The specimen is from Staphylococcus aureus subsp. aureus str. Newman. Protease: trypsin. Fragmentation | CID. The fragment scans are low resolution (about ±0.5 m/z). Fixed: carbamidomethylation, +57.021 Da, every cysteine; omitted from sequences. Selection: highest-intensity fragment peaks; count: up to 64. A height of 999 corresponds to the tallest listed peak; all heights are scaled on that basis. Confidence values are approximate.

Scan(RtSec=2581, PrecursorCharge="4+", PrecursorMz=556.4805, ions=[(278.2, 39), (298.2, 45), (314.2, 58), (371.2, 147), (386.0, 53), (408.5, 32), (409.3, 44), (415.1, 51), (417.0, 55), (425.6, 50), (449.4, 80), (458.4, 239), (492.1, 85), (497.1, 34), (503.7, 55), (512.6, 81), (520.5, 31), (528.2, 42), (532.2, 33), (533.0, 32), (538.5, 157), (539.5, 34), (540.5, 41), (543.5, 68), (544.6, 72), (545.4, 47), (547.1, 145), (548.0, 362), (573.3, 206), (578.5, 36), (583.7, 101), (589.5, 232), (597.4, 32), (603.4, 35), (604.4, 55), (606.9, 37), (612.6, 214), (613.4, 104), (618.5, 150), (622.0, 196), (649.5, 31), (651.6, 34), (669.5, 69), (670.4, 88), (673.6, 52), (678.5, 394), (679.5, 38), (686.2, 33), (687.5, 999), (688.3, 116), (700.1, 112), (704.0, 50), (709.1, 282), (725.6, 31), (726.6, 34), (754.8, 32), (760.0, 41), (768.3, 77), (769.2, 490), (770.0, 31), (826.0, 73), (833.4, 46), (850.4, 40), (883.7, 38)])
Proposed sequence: HMHGFGSHTYSMYNDSGER[Label:13C(6)15N(4)]
ID confidence: 99%
Modifications: a heavy SILAC label on R19 | Chemical formula: C87[13C]6H129N25[15N]4O31S2 | Precursor error: -0.2 ppm | Explained intensity: 47% | Bonds covered: 7 of 18 | Observed mass: 2221.893 Da | Order taken from the database: H1-S11, E18-R19
Peaks accounted for:
| m/z | ion |
|---|---|
| 314.2 | y2 |
| 371.2 | y3 |
| 458.4 | y4 |
| 573.3 | y5 |
| 589.5 | b15³⁺ |
| 618.5 | b16³⁺ |
| 622.0 | b11²⁺ |
| 670.4 | y6-NH3 |
| 678.5 | b12-H2O²⁺ |
| 687.5 | y6 or b12²⁺ |
| 769.2 | b13²⁺ |
| 850.4 | y7 |